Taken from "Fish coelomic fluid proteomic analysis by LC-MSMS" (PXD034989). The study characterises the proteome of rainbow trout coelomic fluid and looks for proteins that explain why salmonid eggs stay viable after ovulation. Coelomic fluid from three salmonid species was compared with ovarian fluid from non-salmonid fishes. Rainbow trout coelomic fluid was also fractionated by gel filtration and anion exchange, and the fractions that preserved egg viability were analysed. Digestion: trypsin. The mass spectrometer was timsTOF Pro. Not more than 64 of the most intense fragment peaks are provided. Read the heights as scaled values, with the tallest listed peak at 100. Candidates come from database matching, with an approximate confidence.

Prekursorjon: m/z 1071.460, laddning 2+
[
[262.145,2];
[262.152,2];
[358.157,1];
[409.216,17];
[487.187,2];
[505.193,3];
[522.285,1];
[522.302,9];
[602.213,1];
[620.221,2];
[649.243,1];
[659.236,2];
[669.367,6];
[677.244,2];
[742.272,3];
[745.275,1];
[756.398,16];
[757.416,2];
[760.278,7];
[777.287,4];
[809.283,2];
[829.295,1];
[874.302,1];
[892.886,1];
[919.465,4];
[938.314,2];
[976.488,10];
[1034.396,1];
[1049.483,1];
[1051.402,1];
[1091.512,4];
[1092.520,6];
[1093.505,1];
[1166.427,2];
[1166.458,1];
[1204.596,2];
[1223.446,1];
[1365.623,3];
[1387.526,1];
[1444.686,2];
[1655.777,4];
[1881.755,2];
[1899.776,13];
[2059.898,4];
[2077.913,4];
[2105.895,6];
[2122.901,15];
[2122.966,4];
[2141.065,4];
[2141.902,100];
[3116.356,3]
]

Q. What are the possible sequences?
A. ELDM[Oxidation]DGTC[Carbamidomethyl]LDGYSFIFSR
How sure: near certain, 99%

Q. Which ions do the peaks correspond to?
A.
262.152 y2
409.216 y3
522.302 y4
669.367 y5
756.398 y6
919.465 y7
976.488 y8
1091.512 y9
1204.596 y10
892.886 y15++
1899.776 y16
358.157 b3
505.193 b4
620.221 b5
677.244 b6
938.314 b8
1051.402 b9
1166.427 b10
1223.446 b11
1881.755 y16-H2O
487.187 b4-H2O
602.213 b5-H2O
659.236 b6-H2O
760.278 b7-H2O
649.243 a6
2141.902 p

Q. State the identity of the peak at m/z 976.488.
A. m/z 976.488 = y8; the last 8 residues (GYSFIFSR), charge 1+.

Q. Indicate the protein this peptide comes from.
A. Plasma retinol-binding protein II (LOC113056373, A0A6P6L332, Carassius auratus), residues 148 to 165.

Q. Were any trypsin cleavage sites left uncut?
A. Zero.